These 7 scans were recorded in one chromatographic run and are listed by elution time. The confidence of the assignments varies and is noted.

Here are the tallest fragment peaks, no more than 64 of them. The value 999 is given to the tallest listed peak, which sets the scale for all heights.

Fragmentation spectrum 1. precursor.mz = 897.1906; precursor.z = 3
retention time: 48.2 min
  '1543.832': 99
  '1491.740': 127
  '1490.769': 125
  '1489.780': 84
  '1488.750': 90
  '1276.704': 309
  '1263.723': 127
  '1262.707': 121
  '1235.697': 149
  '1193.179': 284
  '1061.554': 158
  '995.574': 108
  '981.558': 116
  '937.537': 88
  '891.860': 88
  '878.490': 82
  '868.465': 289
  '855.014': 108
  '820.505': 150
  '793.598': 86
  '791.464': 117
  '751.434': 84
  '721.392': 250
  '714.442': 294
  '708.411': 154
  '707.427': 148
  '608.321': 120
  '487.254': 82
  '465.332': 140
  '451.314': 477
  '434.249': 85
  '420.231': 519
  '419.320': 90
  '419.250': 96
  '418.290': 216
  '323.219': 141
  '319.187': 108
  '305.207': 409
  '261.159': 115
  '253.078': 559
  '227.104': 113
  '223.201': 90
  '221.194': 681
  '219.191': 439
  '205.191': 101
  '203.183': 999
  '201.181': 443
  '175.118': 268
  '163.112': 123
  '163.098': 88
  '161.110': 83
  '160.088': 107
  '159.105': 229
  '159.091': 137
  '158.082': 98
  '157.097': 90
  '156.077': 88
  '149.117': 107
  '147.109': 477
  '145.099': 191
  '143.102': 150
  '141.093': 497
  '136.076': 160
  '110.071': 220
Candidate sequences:
- [iTRAQ8plex]-DSTLFIK[iTRAQ8plex]PE[Methyl]LTANWK[iTRAQ8plex] 45%
Marked peaks:
  '1543.832': 99 unassigned
  '1491.740': 127 unassigned
  '1490.769': 125 unassigned
  '1489.780': 84 unassigned
  '1488.750': 90 unassigned
  '1276.704': 309 y8
  '1263.723': 127 unassigned
  '1262.707': 121 unassigned
  '1235.697': 149 unassigned
  '1193.179': 284 unassigned
  '1061.554': 158 unassigned
  '995.574': 108 unassigned
  '981.558': 116 b6
  '937.537': 88 unassigned
  '891.860': 88 unassigned
  '878.490': 82 unassigned
  '868.465': 289 b5
  '855.014': 108 y9 2+
  '820.505': 150 unassigned
  '793.598': 86 unassigned
  '791.464': 117 unassigned
  '751.434': 84 y3
  '721.392': 250 b4
  '714.442': 294 unassigned
  '708.411': 154 unassigned
  '707.427': 148 b7 2+
  '608.321': 120 b3
  '487.254': 82 unassigned
  '465.332': 140 unassigned
  '451.314': 477 y1
  '434.249': 85 unassigned
  '420.231': 519 b1
  '419.320': 90 unassigned
  '419.250': 96 unassigned
  '418.290': 216 unassigned
  '323.219': 141 unassigned
  '319.187': 108 unassigned
  '305.207': 409 unassigned
  '261.159': 115 unassigned
  '253.078': 559 unassigned
  '227.104': 113 unassigned
  '223.201': 90 unassigned
  '221.194': 681 unassigned
  '219.191': 439 unassigned
  '205.191': 101 unassigned
  '203.183': 999 unassigned
  '201.181': 443 unassigned
  '175.118': 268 unassigned
  '163.112': 123 unassigned
  '163.098': 88 unassigned
  '161.110': 83 unassigned
  '160.088': 107 unassigned
  '159.105': 229 unassigned
  '159.091': 137 imm(W)
  '158.082': 98 unassigned
  '157.097': 90 unassigned
  '156.077': 88 unassigned
  '149.117': 107 unassigned
  '147.109': 477 unassigned
  '145.099': 191 unassigned
  '143.102': 150 unassigned
  '141.093': 497 unassigned
  '136.076': 160 unassigned
  '110.071': 220 unassigned

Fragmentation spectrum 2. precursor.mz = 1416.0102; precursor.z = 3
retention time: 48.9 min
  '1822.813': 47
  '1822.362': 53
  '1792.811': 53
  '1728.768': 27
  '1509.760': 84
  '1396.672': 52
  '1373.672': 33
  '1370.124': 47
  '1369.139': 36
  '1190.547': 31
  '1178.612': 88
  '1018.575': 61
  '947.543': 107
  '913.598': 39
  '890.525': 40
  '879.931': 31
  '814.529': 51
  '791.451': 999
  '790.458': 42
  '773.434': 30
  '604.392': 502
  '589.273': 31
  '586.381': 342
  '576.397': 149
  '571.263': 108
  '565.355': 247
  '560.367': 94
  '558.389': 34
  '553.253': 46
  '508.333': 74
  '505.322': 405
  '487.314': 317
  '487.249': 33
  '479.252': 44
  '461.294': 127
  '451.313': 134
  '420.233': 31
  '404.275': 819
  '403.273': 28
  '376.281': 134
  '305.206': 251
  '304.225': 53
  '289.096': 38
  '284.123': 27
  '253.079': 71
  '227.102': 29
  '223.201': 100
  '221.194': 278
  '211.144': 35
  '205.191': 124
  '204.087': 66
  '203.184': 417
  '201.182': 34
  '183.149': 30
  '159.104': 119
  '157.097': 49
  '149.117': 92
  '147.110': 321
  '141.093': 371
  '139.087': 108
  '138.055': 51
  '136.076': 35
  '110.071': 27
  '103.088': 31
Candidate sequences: no confident match

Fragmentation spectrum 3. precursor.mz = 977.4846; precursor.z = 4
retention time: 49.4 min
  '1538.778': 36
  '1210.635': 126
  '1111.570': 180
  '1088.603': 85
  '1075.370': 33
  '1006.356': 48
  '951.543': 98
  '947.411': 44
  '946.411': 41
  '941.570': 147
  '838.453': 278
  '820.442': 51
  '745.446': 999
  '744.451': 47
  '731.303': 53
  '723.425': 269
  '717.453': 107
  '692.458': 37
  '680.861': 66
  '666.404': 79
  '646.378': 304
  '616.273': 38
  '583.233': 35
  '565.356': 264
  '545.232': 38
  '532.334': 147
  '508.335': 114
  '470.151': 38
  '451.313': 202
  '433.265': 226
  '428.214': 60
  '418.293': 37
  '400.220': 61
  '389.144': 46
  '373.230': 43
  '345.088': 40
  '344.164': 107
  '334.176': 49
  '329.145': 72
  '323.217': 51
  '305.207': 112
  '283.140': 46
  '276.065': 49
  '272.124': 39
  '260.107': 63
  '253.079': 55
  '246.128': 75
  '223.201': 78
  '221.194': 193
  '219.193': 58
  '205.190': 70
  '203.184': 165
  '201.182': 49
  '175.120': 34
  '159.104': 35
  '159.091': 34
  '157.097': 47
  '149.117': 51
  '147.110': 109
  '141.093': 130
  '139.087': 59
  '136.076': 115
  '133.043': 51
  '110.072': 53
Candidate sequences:
- [iTRAQ8plex]-QVNVPVM[Oxidation]SNADC[Carbamidomethyl]DSVYGIVGDGVVC[Carbamidomethyl]IDGTGGK[iTRAQ8plex] 75%
Marked peaks:
  '1538.778': 36 y13
  '1210.635': 126 y9
  '1111.570': 180 y8
  '1088.603': 85 b7
  '1075.370': 33 unassigned
  '1006.356': 48 unassigned
  '951.543': 98 y7
  '947.411': 44 unassigned
  '946.411': 41 unassigned
  '941.570': 147 b6
  '838.453': 278 y6
  '820.442': 51 y6-H2O
  '745.446': 999 b4
  '744.451': 47 unassigned
  '731.303': 53 unassigned
  '723.425': 269 y5
  '717.453': 107 a4
  '692.458': 37 unassigned
  '680.861': 66 unassigned
  '666.404': 79 y4
  '646.378': 304 b3
  '616.273': 38 internal-PVM[Oxidation]SNA
  '583.233': 35 unassigned
  '565.356': 264 y3
  '545.232': 38 internal-PVM[Oxidation]SN
  '532.334': 147 b2
  '508.335': 114 y2
  '470.151': 38 unassigned
  '451.313': 202 y1
  '433.265': 226 b1
  '428.214': 60 unassigned
  '418.293': 37 unassigned
  '400.220': 61 unassigned
  '389.144': 46 internal-C[Carbamidomethyl]ID
  '373.230': 43 unassigned
  '345.088': 40 unassigned
  '344.164': 107 internal-PVM[Oxidation]
  '334.176': 49 internal-YGI
  '329.145': 72 internal-VGDG
  '323.217': 51 unassigned
  '305.207': 112 unassigned
  '283.140': 46 unassigned
  '276.065': 49 internal-DC[Carbamidomethyl]
  '272.124': 39 internal-VGD
  '260.107': 63 internal-VC[Carbamidomethyl]
  '253.079': 55 unassigned
  '246.128': 75 unassigned
  '223.201': 78 unassigned
  '221.194': 193 unassigned
  '219.193': 58 unassigned
  '205.190': 70 unassigned
  '203.184': 165 unassigned
  '201.182': 49 unassigned
  '175.120': 34 unassigned
  '159.104': 35 unassigned
  '159.091': 34 unassigned
  '157.097': 47 internal-VG
  '149.117': 51 unassigned
  '147.110': 109 unassigned
  '141.093': 130 unassigned
  '139.087': 59 unassigned
  '136.076': 115 imm(Y)
  '133.043': 51 imm(C(cam))
  '110.072': 53 unassigned

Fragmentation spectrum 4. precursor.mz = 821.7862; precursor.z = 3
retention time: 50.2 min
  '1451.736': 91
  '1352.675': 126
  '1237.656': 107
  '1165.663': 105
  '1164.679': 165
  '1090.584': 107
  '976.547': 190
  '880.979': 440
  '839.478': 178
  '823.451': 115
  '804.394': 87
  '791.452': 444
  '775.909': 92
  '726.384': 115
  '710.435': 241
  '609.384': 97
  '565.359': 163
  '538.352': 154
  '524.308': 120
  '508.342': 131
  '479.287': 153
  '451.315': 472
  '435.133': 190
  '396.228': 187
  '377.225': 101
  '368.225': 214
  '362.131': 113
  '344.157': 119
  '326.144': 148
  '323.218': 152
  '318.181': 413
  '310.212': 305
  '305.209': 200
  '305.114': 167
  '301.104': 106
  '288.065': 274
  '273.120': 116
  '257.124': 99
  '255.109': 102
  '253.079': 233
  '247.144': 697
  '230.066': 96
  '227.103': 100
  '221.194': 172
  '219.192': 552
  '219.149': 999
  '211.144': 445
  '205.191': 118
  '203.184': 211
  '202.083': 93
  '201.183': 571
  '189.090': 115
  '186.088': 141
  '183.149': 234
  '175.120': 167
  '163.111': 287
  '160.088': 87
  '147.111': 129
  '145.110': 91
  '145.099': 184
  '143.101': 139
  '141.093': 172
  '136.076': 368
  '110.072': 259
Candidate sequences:
- FVAANSLPLVVDFNHETASK[iTRAQ8plex] 90%
Calculated mass: 2462.3112 Da | Mass error: +10.4 ppm
Marked peaks:
  '1451.736': 91 y10
  '1352.675': 126 y9
  '1237.656': 107 y8
  '1165.663': 105 unassigned
  '1164.679': 165 unassigned
  '1090.584': 107 y7
  '976.547': 190 y6
  '880.979': 440 y13 2+
  '839.478': 178 y5
  '823.451': 115 y12-H2O 2+
  '804.394': 87 unassigned
  '791.452': 444 unassigned
  '775.909': 92 y11 2+
  '726.384': 115 y10 2+
  '710.435': 241 y4
  '609.384': 97 y3
  '565.359': 163 unassigned
  '538.352': 154 y2
  '524.308': 120 internal-PLVVD
  '508.342': 131 unassigned
  '479.287': 153 unassigned
  '451.315': 472 y1
  '435.133': 190 unassigned
  '396.228': 187 unassigned
  '377.225': 101 unassigned
  '368.225': 214 unassigned
  '362.131': 113 unassigned
  '344.157': 119 internal-AANS
  '326.144': 148 unassigned
  '323.218': 152 unassigned
  '318.181': 413 b3
  '310.212': 305 internal-PLV
  '305.209': 200 unassigned
  '305.114': 167 unassigned
  '301.104': 106 unassigned
  '288.065': 274 unassigned
  '273.120': 116 internal-ANS
  '257.124': 99 internal-AAN
  '255.109': 102 internal-ANS-H2O
  '253.079': 233 unassigned
  '247.144': 697 b2
  '230.066': 96 unassigned
  '227.103': 100 unassigned
  '221.194': 172 unassigned
  '219.192': 552 unassigned
  '219.149': 999 a2
  '211.144': 445 unassigned
  '205.191': 118 unassigned
  '203.184': 211 unassigned
  '202.083': 93 unassigned
  '201.183': 571 unassigned
  '189.090': 115 unassigned
  '186.088': 141 unassigned
  '183.149': 234 unassigned
  '175.120': 167 unassigned
  '163.111': 287 unassigned
  '160.088': 87 unassigned
  '147.111': 129 unassigned
  '145.110': 91 unassigned
  '145.099': 184 unassigned
  '143.101': 139 unassigned
  '141.093': 172 unassigned
  '136.076': 368 unassigned
  '110.072': 259 imm(H)

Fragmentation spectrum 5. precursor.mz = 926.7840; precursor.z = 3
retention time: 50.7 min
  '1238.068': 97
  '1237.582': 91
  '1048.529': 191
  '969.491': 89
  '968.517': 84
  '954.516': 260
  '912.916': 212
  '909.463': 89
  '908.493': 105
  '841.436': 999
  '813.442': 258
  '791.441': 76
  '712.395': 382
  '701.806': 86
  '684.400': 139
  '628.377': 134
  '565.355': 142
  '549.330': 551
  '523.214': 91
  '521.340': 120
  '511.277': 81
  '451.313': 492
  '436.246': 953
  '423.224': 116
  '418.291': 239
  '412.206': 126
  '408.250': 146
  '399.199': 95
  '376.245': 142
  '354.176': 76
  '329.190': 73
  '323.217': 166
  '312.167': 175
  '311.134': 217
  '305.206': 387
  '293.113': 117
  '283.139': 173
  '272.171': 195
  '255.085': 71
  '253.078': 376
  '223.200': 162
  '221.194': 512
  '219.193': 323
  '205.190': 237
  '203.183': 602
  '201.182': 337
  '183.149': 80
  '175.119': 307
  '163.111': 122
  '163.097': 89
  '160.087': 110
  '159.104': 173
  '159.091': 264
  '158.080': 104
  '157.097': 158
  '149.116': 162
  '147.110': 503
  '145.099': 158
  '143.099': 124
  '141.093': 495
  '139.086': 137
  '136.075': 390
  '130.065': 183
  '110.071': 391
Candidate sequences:
- [iTRAQ8plex]-MLYELPPLDMGSC[Carbamidomethyl]DQHNK[iTRAQ8plex] with a sodium ion in place of a proton (+21.982 Da); the site is not settled 40%
Marked peaks:
  '1238.068': 97 unassigned
  '1237.582': 91 unassigned
  '1048.529': 191 unassigned
  '969.491': 89 unassigned
  '968.517': 84 unassigned
  '954.516': 260 b5
  '912.916': 212 y13 2+
  '909.463': 89 unassigned
  '908.493': 105 unassigned
  '841.436': 999 b4
  '813.442': 258 y4-NH3
  '791.441': 76 unassigned
  '712.395': 382 b3
  '701.806': 86 y9 2+
  '684.400': 139 a3
  '628.377': 134 unassigned
  '565.355': 142 y2
  '549.330': 551 b2
  '523.214': 91 unassigned
  '521.340': 120 a2
  '511.277': 81 unassigned
  '451.313': 492 y1
  '436.246': 953 b1
  '423.224': 116 unassigned
  '418.291': 239 unassigned
  '412.206': 126 unassigned
  '408.250': 146 a1
  '399.199': 95 unassigned
  '376.245': 142 unassigned
  '354.176': 76 unassigned
  '329.190': 73 unassigned
  '323.217': 166 unassigned
  '312.167': 175 unassigned
  '311.134': 217 unassigned
  '305.206': 387 unassigned
  '293.113': 117 unassigned
  '283.139': 173 unassigned
  '272.171': 195 unassigned
  '255.085': 71 unassigned
  '253.078': 376 unassigned
  '223.200': 162 unassigned
  '221.194': 512 unassigned
  '219.193': 323 unassigned
  '205.190': 237 unassigned
  '203.183': 602 unassigned
  '201.182': 337 unassigned
  '183.149': 80 unassigned
  '175.119': 307 unassigned
  '163.111': 122 unassigned
  '163.097': 89 unassigned
  '160.087': 110 unassigned
  '159.104': 173 unassigned
  '159.091': 264 unassigned
  '158.080': 104 unassigned
  '157.097': 158 unassigned
  '149.116': 162 unassigned
  '147.110': 503 unassigned
  '145.099': 158 unassigned
  '143.099': 124 unassigned
  '141.093': 495 unassigned
  '139.086': 137 unassigned
  '136.075': 390 imm(Y)
  '130.065': 183 unassigned
  '110.071': 391 imm(H)

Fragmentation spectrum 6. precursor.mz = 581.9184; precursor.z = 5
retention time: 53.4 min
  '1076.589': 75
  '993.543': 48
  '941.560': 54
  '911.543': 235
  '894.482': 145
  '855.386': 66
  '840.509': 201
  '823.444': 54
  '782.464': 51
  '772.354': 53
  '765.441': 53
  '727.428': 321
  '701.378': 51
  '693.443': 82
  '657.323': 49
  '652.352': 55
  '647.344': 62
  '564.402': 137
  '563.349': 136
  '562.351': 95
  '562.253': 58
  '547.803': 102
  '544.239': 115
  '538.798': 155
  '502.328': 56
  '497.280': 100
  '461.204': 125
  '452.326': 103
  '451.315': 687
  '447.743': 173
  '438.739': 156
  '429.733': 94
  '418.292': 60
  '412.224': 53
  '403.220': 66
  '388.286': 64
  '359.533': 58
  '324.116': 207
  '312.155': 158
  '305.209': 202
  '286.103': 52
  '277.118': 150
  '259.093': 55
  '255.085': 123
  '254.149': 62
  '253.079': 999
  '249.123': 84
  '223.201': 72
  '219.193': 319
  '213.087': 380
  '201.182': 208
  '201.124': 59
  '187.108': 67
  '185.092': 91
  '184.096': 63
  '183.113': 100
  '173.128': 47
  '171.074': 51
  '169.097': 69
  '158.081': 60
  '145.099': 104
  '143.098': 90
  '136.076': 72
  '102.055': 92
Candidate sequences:
- K[iTRAQ8plex]SSESAVTVPDVPSFETLFEK[iTRAQ8plex] 50%
- [iTRAQ8plex]-KSSESAVTVPDVPSFETLFEK[iTRAQ8plex] 40%
The peaks do not settle the modification site.
Marked peaks under the best match:
  '1076.589': 75 b8-H2O
  '993.543': 48 b7
  '941.560': 54 y5
  '911.543': 235 unassigned
  '894.482': 145 b6
  '855.386': 66 unassigned
  '840.509': 201 y4
  '823.444': 54 b5
  '782.464': 51 unassigned
  '772.354': 53 unassigned
  '765.441': 53 unassigned
  '727.428': 321 y3
  '701.378': 51 y9 2+
  '693.443': 82 unassigned
  '657.323': 49 unassigned
  '652.352': 55 unassigned
  '647.344': 62 unassigned
  '564.402': 137 unassigned
  '563.349': 136 unassigned
  '562.351': 95 y2-H2O
  '562.253': 58 internal-PSFET
  '547.803': 102 b8 2+
  '544.239': 115 unassigned
  '538.798': 155 b8-H2O 2+
  '502.328': 56 b2-H2O
  '497.280': 100 b7 2+
  '461.204': 125 internal-PSFE
  '452.326': 103 unassigned
  '451.315': 687 y1
  '447.743': 173 b6 2+
  '438.739': 156 b6-H2O 2+
  '429.733': 94 unassigned
  '418.292': 60 unassigned
  '412.224': 53 b5 2+
  '403.220': 66 b5-H2O 2+
  '388.286': 64 unassigned
  '359.533': 58 unassigned
  '324.116': 207 unassigned
  '312.155': 158 internal-VPD
  '305.209': 202 cleaved tag
  '286.103': 52 unassigned
  '277.118': 150 unassigned
  '259.093': 55 unassigned
  '255.085': 123 unassigned
  '254.149': 62 unassigned
  '253.079': 999 unassigned
  '249.123': 84 unassigned
  '223.201': 72 unassigned
  '219.193': 319 unassigned
  '213.087': 380 unassigned
  '201.182': 208 unassigned
  '201.124': 59 unassigned
  '187.108': 67 unassigned
  '185.092': 91 unassigned
  '184.096': 63 unassigned
  '183.113': 100 unassigned
  '173.128': 47 unassigned
  '171.074': 51 unassigned
  '169.097': 69 unassigned
  '158.081': 60 unassigned
  '145.099': 104 unassigned
  '143.098': 90 unassigned
  '136.076': 72 unassigned
  '102.055': 92 imm(E)

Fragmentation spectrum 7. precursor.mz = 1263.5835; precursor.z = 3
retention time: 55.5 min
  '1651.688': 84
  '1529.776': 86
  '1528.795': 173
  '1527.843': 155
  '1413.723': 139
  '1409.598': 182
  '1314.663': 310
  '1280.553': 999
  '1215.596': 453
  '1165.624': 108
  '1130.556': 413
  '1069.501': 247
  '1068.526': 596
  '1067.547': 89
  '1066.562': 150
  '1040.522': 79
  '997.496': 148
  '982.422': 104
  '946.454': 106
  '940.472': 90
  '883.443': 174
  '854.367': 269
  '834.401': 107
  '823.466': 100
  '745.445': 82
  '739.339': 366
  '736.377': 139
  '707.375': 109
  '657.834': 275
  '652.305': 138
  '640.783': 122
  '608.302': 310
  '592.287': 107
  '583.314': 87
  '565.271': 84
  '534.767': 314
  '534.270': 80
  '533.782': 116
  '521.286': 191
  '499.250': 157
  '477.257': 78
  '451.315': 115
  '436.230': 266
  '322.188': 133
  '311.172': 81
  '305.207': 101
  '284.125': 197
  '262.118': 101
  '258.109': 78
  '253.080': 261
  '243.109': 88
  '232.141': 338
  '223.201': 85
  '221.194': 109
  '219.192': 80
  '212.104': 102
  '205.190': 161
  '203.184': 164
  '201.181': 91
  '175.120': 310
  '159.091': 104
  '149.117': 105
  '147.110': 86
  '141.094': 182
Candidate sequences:
- [iTRAQ8plex]-TDTNFGGAFVVDSIM[Oxidation]NFNQEPNSQDSSENFR selected as M+1 90%
- [iTRAQ8plex]-TDTNFGGAFVVDSIM[Oxidation]N[Deamidated]FNQEPNSQDSSENFR 10%
The extra dalton could be deamidation or an isotope peak.
Calculated mass: 3786.7011 Da
Marked peaks under the best match:
  '1651.688': 84 y14
  '1529.776': 86 unassigned
  '1528.795': 173 unassigned
  '1527.843': 155 unassigned
  '1413.723': 139 b11
  '1409.598': 182 y12
  '1314.663': 310 b10
  '1280.553': 999 y11
  '1215.596': 453 b9
  '1165.624': 108 unassigned
  '1130.556': 413 unassigned
  '1069.501': 247 unassigned
  '1068.526': 596 b8
  '1067.547': 89 unassigned
  '1066.562': 150 unassigned
  '1040.522': 79 unassigned
  '997.496': 148 b7
  '982.422': 104 y8
  '946.454': 106 unassigned
  '940.472': 90 b6
  '883.443': 174 b5
  '854.367': 269 y7
  '834.401': 107 unassigned
  '823.466': 100 unassigned
  '745.445': 82 unassigned
  '739.339': 366 y6
  '736.377': 139 b4
  '707.375': 109 unassigned
  '657.834': 275 unassigned
  '652.305': 138 y5
  '640.783': 122 y11 2+
  '608.302': 310 unassigned
  '592.287': 107 unassigned
  '583.314': 87 unassigned
  '565.271': 84 y4
  '534.767': 314 unassigned
  '534.270': 80 unassigned
  '533.782': 116 unassigned
  '521.286': 191 b2
  '499.250': 157 unassigned
  '477.257': 78 unassigned
  '451.315': 115 unassigned
  '436.230': 266 y3
  '322.188': 133 y2
  '311.172': 81 unassigned
  '305.207': 101 unassigned
  '284.125': 197 unassigned
  '262.118': 101 internal-NF
  '258.109': 78 internal-QE
  '253.080': 261 unassigned
  '243.109': 88 internal-NQ
  '232.141': 338 unassigned
  '223.201': 85 unassigned
  '221.194': 109 unassigned
  '219.192': 80 unassigned
  '212.104': 102 internal-PN
  '205.190': 161 unassigned
  '203.184': 164 unassigned
  '201.181': 91 unassigned
  '175.120': 310 y1
  '159.091': 104 unassigned
  '149.117': 105 unassigned
  '147.110': 86 unassigned
  '141.094': 182 unassigned

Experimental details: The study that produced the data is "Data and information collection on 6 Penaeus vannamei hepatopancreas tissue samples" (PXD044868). The sample was sourced from Penaeus vannamei. Experimental condition: material: hepatopancreas; treatment: white spot syndrome virus infection; time: 12 h post infection. Digested with trypsin. Data acquired on Q Exactive HF.